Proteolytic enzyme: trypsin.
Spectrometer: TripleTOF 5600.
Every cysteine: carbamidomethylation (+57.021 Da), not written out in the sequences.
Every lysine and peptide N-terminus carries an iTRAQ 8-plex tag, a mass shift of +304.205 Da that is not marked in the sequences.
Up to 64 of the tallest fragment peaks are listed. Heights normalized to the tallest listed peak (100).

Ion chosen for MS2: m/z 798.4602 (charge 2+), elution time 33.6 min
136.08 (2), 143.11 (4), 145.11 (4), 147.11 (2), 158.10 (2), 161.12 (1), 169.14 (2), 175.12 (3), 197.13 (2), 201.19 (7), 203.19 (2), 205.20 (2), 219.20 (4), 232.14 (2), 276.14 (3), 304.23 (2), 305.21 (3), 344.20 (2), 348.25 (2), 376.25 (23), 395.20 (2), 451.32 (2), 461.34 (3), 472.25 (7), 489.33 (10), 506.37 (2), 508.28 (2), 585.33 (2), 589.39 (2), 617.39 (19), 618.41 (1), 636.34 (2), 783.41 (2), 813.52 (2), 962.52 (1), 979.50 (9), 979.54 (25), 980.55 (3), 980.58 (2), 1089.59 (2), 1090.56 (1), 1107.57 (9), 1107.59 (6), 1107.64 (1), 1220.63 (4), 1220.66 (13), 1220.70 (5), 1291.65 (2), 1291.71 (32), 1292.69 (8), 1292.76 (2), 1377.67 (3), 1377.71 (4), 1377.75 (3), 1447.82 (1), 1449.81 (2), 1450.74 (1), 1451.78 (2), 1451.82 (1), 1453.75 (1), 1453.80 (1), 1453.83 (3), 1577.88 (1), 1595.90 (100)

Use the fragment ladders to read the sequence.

The neutral mass is 1594.906 Da for the 2+ precursor at m/z 798.4602.

The y series is read from the C-terminus and starts from water plus a proton (19.018):
y2 232.14: +213.12 = a gap, perhaps G + R, or N + V
y3 395.20: +163.06 = Y
y4 508.28: +113.08 = L/I
y5 636.34: +128.06 = Q
y6 783.41: +147.07 = F
y8 979.54: +196.13 = a gap, perhaps P + V
y9 1107.59: +128.05 = Q
y10 1220.66: +113.07 = L/I
Subtract the last y ion from the whole peptide (MH+): 375.25 = A with the terminal +304.21

b ions, from the N-terminus, starting at a proton (1.007):
b1 376.25: +375.24 = A with the terminal +304.21
b2 489.33: +113.08 = L/I
b3 617.39: +128.06 = Q
b5 813.52: +196.13 = a gap, perhaps P + V

Reading, N- to C-terminus: ALQ[196.13 Da]FQLY[213.12 Da] (unresolved stretches are given as masses). Each L may be isoleucine.

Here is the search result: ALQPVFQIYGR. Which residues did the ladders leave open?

196.13: PV, 196.121 by calculation
213.12: GR, 213.123 by calculation
Its calculated mass is 1594.914 Da, and the precursor gives 1594.906.

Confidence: very high, 99%
Peak labels:
- 232.14: y2
- 395.20: y3
- 508.28: y4
- 636.34: y5
- 783.41: y6
- 979.54: y8
- 1107.59: y9
- 1220.66: y10
- 376.25: b1
- 489.33: b2
- 617.39: b3
- 813.52: b5
- 962.52: y8-NH3
- 1090.56: y9-NH3
- 348.25: a1
- 461.34: a2
- 589.39: a3
- 472.25: internal QPVF
- 305.21: cleaved tag